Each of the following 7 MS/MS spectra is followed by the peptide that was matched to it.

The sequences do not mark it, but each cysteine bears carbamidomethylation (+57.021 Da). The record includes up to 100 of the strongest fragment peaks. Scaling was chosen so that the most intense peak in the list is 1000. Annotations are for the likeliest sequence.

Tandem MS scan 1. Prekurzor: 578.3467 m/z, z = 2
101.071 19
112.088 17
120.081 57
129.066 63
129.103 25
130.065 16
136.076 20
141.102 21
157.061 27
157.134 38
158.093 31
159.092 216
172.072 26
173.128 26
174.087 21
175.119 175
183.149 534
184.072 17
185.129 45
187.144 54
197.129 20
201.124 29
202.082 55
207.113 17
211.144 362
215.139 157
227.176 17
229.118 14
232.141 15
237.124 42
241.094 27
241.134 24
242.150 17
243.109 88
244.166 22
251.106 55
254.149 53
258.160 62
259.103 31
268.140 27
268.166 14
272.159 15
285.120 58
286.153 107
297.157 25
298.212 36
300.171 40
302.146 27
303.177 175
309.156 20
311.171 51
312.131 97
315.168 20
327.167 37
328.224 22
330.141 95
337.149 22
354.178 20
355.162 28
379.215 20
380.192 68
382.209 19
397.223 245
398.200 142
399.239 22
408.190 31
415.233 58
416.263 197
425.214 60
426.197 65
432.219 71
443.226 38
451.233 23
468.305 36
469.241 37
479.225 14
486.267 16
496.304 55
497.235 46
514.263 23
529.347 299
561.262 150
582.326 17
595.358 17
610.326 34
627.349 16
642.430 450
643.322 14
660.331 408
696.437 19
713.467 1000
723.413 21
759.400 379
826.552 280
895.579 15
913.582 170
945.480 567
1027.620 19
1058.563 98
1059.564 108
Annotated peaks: 101.071 -> a2, 112.088 -> R-NH3 immonium, 129.066 -> b2, 157.134 -> LA-CO internal, 158.093 -> y1-NH3, 172.072 -> GN internal, 173.128 -> SL-CO internal, 174.087 -> NS-CO internal, 175.119 -> y1, 184.072 -> NS-H2O internal, 185.129 -> LA internal, 201.124 -> SL internal, 202.082 -> NS internal, 227.176 -> LL internal, 241.094 -> GNS-H2O internal, 242.150 -> IQ internal, 243.109 -> b3, 254.149 -> SLA-H2O internal, 259.103 -> GNS internal, 272.159 -> SLA internal, 286.153 -> y2-NH3, 297.157 -> NSL-H2O internal, 298.212 -> LAL internal, 302.146 -> a4, 303.177 -> y2, 312.131 -> b4-H2O, 315.168 -> NSL internal, 330.141 -> b4, 399.239 -> y3-NH3, 415.233 -> a5, 416.263 -> y3, 425.214 -> b5-H2O, 426.197 -> b5-NH3, 443.226 -> b5, 486.267 -> a6, 497.235 -> b6-NH3, 514.263 -> b6, 529.347 -> y4, 610.326 -> b7-NH3, 627.349 -> b7, 642.430 -> y5, 696.437 -> y6-NH3, 713.467 -> y6, 826.552 -> y7, 895.579 -> y8-H2O, 913.582 -> y8, 1027.620 -> y9
Candidate: AGNSLALLIQR
Match probability: 0.99
Chemical formula: C50H90N16O15; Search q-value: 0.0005; From protein: Probable periplasmic serine endoprotease DegP-like (C7S16_2775, A0AAW9CYL9); Observed mass: 1154.679 Da; Order not shown by the fragments: A1-G2

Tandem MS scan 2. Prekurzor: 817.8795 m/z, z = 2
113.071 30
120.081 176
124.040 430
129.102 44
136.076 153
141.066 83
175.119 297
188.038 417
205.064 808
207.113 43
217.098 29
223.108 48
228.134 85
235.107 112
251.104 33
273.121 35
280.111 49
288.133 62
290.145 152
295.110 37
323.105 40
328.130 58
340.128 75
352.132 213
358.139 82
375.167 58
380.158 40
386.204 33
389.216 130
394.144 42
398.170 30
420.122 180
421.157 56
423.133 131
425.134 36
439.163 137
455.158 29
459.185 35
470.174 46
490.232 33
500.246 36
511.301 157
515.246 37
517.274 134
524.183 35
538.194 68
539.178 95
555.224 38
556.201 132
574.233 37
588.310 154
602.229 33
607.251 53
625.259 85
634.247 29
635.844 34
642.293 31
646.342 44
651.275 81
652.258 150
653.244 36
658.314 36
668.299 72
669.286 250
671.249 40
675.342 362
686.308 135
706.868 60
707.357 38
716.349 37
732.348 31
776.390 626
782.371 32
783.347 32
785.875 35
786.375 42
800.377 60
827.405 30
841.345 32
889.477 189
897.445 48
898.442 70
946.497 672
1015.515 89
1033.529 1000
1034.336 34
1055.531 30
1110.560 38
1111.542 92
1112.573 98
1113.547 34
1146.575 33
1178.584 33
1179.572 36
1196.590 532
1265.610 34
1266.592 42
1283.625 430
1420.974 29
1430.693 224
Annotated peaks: 120.081 -> F immonium, 136.076 -> Y immonium, 141.066 -> b2-CH4SO, 175.119 -> y1, 205.064 -> b2, 207.113 -> FS-CO internal, 217.098 -> FS-H2O internal, 223.108 -> SY-CO internal, 228.134 -> QV internal, 235.107 -> FS internal, 251.104 -> SY internal, 273.121 -> y2-NH3, 288.133 -> b3-CH4SO, 290.145 -> y2, 295.110 -> M(+15.99)F internal, 352.132 -> b3, 375.167 -> b4-CH4SO, 380.158 -> FSY-H2O internal, 386.204 -> SAQV internal, 389.216 -> y3, 398.170 -> FSY internal, 421.157 -> b4-H2O, 439.163 -> b4, 500.246 -> y4-NH3, 517.274 -> y4, 574.233 -> a5, 588.310 -> y5, 602.229 -> b5, 625.259 -> b6-CH4SO, 658.314 -> y6-NH3, 671.249 -> b6-H2O, 675.342 -> y6, 776.390 -> y7, 785.875 -> prec-CH4SO 2+, 786.375 -> prec-CH4SO 2+ M+1, 889.477 -> y8, 946.497 -> y9, 1015.515 -> y10-H2O, 1033.529 -> y10, 1178.584 -> y11-H2O, 1179.572 -> y11-NH3, 1196.590 -> y11, 1265.610 -> y12-H2O, 1266.592 -> y12-NH3, 1283.625 -> y12, 1430.693 -> y13
Candidate: GM(+15.99)FSYSGLTSAQVDR
Match probability: 0.99
Chemical formula: C69H107N19O25S; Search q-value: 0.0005; From protein: Aminotransferase (C7S16_5187, A0AAW9CS18); Observed mass: 1633.744 Da; Order not shown by the fragments: G1-M2

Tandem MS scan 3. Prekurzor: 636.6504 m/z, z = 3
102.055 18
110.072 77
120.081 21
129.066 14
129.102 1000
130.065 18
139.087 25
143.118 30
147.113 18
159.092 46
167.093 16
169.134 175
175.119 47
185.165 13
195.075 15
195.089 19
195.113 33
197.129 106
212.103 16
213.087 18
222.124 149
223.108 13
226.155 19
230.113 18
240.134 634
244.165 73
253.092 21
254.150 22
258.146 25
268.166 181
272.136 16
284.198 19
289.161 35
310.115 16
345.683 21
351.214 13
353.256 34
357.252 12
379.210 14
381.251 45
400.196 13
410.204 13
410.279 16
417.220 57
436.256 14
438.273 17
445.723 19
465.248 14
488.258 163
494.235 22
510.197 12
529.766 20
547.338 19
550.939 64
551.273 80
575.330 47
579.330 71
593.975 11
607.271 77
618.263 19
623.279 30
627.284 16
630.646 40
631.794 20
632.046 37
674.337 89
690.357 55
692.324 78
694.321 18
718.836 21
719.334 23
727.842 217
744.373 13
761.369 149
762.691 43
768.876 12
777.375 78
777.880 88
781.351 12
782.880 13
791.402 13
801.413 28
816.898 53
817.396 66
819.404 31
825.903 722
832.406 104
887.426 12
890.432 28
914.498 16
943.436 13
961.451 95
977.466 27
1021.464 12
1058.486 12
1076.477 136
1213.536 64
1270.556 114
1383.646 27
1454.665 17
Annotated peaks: 102.055 -> a1, 110.072 -> H immonium, 159.092 -> W immonium, 167.093 -> GH-CO internal, 169.134 -> PV-CO internal, 175.119 -> y1, 195.089 -> GH internal, 197.129 -> PV internal, 226.155 -> KP internal, 240.134 -> b2-H2O, 253.092 -> HD internal, 254.150 -> b5-H2O 2+, 258.146 -> b2, 268.166 -> PVA internal, 272.136 -> y2-NH3, 284.198 -> VAL internal, 289.161 -> y2, 310.115 -> GHD internal, 379.210 -> ALGH internal, 381.251 -> PVAL internal, 400.196 -> y3-NH3, 417.220 -> y3, 436.256 -> b4-H2O, 438.273 -> PVALG internal, 465.248 -> b9-H2O 2+, 488.258 -> y4, 529.766 -> b10-H2O 2+, 550.939 -> y15 3+, 551.273 -> y15 3+ M+1, 575.330 -> PVALGH internal, 607.271 -> y10 2+, 630.646 -> prec-H2O 3+, 674.337 -> y5, 692.324 -> y12 2+, 718.836 -> y13-H2O 2+, 719.334 -> y13-NH3 2+, 727.842 -> y13 2+, 761.369 -> y6, 777.375 -> y14 2+, 777.880 -> y14 2+ M+1, 816.898 -> y15-H2O 2+, 817.396 -> y15-NH3 2+, 825.903 -> y15 2+, 832.406 -> y7, 943.436 -> y8-H2O, 961.451 -> y8, 1076.477 -> y9, 1213.536 -> y10, 1270.556 -> y11, 1383.646 -> y12, 1454.665 -> y13
Candidate: EKPVALGHDEASWAQNR
Match probability: 0.99
Chemical formula: C82H126N26O27; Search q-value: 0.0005; From protein: Peptidoglycan-associated lipoprotein (pal, A0AAW9D4J5); Observed mass: 1906.929 Da; Order not shown by the fragments: E1-K2

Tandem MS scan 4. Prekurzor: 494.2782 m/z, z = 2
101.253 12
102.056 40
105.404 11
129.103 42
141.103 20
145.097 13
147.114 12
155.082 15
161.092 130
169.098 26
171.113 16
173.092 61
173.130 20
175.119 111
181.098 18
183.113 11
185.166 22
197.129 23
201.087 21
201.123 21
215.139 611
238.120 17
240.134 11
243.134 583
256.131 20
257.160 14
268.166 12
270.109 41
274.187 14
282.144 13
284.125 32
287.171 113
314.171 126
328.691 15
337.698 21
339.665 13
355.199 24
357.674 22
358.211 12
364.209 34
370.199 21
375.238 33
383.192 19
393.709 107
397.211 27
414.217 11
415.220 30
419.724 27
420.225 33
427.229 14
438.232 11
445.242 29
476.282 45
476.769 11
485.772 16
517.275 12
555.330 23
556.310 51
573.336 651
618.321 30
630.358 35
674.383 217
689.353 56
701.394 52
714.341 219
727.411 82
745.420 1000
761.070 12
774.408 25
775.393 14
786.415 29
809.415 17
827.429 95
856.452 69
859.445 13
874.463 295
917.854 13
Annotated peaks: 102.056 -> E immonium, 145.097 -> AT-CO internal, 155.082 -> AT-H2O internal, 173.092 -> AT internal, 173.130 -> TV-CO internal, 175.119 -> y1, 183.113 -> TV-H2O internal, 201.087 -> EA internal, 201.123 -> TV internal, 215.139 -> a2, 243.134 -> b2, 257.160 -> y2-NH3, 274.187 -> y2, 287.171 -> y5 2+, 314.171 -> b3, 328.691 -> y6-H2O 2+, 337.698 -> y6 2+, 358.211 -> y3-NH3, 364.209 -> y7-H2O 2+, 375.238 -> y3, 397.211 -> b4-H2O, 415.220 -> b4, 476.282 -> y4, 555.330 -> y5-H2O, 556.310 -> y5-NH3, 573.336 -> y5, 674.383 -> y6, 727.411 -> y7-H2O, 745.420 -> y7, 856.452 -> y8-H2O, 874.463 -> y8
Candidate: IEATPTTVR
Match probability: 0.99
Chemical formula: C42H74N12O15; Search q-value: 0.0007; From protein: Peptidyl-prolyl cis-trans isomerase (C7S16_1275, A0AAW9D422); Observed mass: 986.542 Da; Order not shown by the fragments: none

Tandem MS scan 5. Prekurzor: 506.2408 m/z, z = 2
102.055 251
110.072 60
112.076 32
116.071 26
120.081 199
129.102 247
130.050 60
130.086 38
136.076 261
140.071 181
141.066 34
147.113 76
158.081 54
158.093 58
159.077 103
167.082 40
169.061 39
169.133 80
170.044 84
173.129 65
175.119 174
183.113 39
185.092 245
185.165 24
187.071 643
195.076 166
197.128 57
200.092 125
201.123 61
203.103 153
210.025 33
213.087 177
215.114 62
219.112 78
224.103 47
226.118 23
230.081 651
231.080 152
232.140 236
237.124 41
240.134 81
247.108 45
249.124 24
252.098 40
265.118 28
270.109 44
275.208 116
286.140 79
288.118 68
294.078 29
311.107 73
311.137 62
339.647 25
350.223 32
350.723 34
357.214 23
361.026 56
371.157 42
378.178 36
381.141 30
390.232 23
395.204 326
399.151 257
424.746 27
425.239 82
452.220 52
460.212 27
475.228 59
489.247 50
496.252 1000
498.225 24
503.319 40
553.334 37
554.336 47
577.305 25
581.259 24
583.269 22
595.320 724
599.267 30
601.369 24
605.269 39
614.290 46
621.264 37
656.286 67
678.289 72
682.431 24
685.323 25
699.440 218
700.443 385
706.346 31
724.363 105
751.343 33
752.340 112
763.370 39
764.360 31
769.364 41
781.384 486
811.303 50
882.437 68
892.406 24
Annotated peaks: 102.055 -> a1, 136.076 -> Y immonium, 141.066 -> TG-H2O internal, 158.093 -> y1-NH3, 159.077 -> TG internal, 169.061 -> GE-H2O internal, 173.129 -> VT-CO internal, 175.119 -> y1, 183.113 -> VT-H2O internal, 187.071 -> GE internal, 201.123 -> VT internal, 203.103 -> a2, 213.087 -> b2-H2O, 215.114 -> y2-NH3, 232.140 -> y2, 237.124 -> TY-CO internal, 247.108 -> TY-H2O internal, 265.118 -> TY internal, 270.109 -> b3-H2O, 286.140 -> GEV internal, 288.118 -> b3, 378.178 -> y3-NH3, 395.204 -> y3, 399.151 -> b4-H2O, 496.252 -> y4, 498.225 -> b5-H2O, 577.305 -> y5-H2O, 595.320 -> y5, 599.267 -> b6-H2O, 706.346 -> y6-H2O, 724.363 -> y6, 763.370 -> y7-H2O, 764.360 -> y7-NH3, 781.384 -> y7, 882.437 -> y8
Candidate: ETGEVTYGR
Match probability: 0.99
Chemical formula: C42H66N12O17; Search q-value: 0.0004; From protein: 2,3,4,5-tetrahydropyridine-2,6-dicarboxylate N-succinyltransferase (dapD, A0AAW9D0L3); Observed mass: 1010.467 Da; Order not shown by the fragments: none

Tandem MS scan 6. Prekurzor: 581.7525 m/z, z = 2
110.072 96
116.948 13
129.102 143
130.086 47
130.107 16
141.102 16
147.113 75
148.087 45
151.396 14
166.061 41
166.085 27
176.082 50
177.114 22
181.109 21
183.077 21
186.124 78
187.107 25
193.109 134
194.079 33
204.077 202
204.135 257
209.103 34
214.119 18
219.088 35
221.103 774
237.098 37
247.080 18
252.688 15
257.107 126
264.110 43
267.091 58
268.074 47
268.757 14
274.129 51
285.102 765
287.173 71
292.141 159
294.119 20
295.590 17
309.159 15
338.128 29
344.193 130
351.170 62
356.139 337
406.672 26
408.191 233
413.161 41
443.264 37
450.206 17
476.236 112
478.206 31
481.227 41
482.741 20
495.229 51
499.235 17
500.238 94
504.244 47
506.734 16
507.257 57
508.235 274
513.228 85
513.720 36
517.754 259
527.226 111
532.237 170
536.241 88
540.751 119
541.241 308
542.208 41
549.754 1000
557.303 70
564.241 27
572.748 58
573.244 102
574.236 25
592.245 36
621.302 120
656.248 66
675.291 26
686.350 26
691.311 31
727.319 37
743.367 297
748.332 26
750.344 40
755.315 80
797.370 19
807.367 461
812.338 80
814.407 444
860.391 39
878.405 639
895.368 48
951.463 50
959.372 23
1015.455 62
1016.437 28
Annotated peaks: 110.072 -> H immonium, 129.102 -> y1-H2O, 130.086 -> y1-NH3, 130.107 -> y1-H2O M+1, 147.113 -> y1, 181.109 -> HA-CO internal, 186.124 -> y2-H2O, 187.107 -> y2-NH3, 204.135 -> y2, 209.103 -> HA internal, 214.119 -> NV internal, 221.103 -> b2-CH4SO, 257.107 -> a2, 267.091 -> b2-H2O, 285.102 -> b2, 287.173 -> y3-CH4SO, 292.141 -> b3-CH4SO, 338.128 -> b3-H2O, 344.193 -> y4-CH4SO, 351.170 -> y3, 356.139 -> b3, 406.672 -> b8 2+, 408.191 -> y4, 413.161 -> b4, 443.264 -> y5-CH4SO, 476.236 -> y10-CH4SO 2+, 478.206 -> b5-CH4SO, 499.235 -> y10-H2O 2+, 507.257 -> y5, 508.235 -> y10 2+, 542.208 -> b5, 549.754 -> prec-CH4SO 2+, 557.303 -> y6-CH4SO, 572.748 -> prec-H2O 2+, 573.244 -> prec-NH3 2+, 592.245 -> b6-CH4SO, 621.302 -> y6, 656.248 -> b6, 686.350 -> y7-CH4SO, 727.319 -> a7, 743.367 -> y8-CH4SO, 750.344 -> y7, 755.315 -> b7, 807.367 -> y8, 812.338 -> b8, 814.407 -> y9-CH4SO, 860.391 -> y9-H2O, 878.405 -> y9, 895.368 -> b9-CH4SO, 951.463 -> y10-CH4SO, 959.372 -> b9, 1015.455 -> y10
Candidate: M(+15.99)HAGENVGM(+15.99)GK
Match probability: 0.99
Chemical formula: C45H75N15O17S2; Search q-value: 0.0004; From protein: Large ribosomal subunit protein bL27 (rpmA, Q2SZG1); Observed mass: 1161.490 Da; Order not shown by the fragments: none

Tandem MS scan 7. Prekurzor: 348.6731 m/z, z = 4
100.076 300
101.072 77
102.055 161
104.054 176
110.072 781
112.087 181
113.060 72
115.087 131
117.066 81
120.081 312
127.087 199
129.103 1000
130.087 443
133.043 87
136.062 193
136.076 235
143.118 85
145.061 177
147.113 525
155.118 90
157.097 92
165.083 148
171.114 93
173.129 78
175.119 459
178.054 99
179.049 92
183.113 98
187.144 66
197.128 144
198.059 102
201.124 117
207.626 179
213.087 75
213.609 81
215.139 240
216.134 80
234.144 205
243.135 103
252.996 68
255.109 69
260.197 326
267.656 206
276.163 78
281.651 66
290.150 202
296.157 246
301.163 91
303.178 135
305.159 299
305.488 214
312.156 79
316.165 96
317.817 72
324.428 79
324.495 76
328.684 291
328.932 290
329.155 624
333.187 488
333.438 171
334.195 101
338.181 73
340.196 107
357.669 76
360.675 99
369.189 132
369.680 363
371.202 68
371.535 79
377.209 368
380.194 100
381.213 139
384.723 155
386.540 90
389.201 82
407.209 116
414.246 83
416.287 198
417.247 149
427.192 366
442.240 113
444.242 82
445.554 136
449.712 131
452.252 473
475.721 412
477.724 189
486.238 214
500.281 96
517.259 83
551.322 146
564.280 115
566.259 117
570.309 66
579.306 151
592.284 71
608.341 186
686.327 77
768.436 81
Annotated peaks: 102.055 -> E immonium, 112.087 -> R-NH3 immonium, 136.076 -> Y immonium, 145.061 -> a2, 165.083 -> b3 2+, 175.119 -> y1, 290.150 -> y2, 296.157 -> y4-H2O 2+, 301.163 -> a3, 305.159 -> y4 2+, 329.155 -> b3, 360.675 -> y5-H2O 2+, 369.680 -> y5 2+, 407.209 -> y9 3+, 414.246 -> a4, 427.192 -> y6 2+, 442.240 -> b4, 445.554 -> y10 3+, 475.721 -> y7 2+, 592.284 -> y4-NH3
Candidate: GDRLPDEYRDR
Match probability: 0.99
Chemical formula: C57H90N20O21; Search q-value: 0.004; From protein: Integral membrane protein-like protein (C7S16_2377, A0AAW9D0C1); Observed mass: 1390.663 Da; Order not shown by the fragments: Y8-R9

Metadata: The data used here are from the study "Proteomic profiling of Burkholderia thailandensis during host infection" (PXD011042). Species listed for the study: Homo sapiens and Burkholderia thailandensis. Proteins were cut into peptides with trypsin. The experiment used Q Exactive as its mass spectrometer.